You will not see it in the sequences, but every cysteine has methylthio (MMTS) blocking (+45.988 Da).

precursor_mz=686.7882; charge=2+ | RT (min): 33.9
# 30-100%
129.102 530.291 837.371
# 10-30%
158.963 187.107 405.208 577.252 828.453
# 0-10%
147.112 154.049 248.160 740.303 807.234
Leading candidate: VSDSM(ox)PYGDGSNK (probable, 90%)
Modified residues: oxidation on M5; Molecular formula: C55H85N15O24S; Calculated monoisotopic mass: 1371.5613 Da; Error: +0.4 ppm; Matched intensity: 65%; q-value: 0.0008; Measured neutral mass: 1371.562 Da
Peak labels:
* 129.102 = y1-H2O
* 147.112 = y1
* 187.107 = b2
* 405.208 = y4
* 577.252 = y6
* 837.371 = y8

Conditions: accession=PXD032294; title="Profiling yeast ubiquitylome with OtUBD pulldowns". Origin (species): Saccharomyces cerevisiae. Recorded for this sample: material: whole cell lysate, affinity pulldown eluate; medium: YPD; time: mid-exponential phase. The peptides come from proteins digested with trypsin. Spectra from Q Exactive.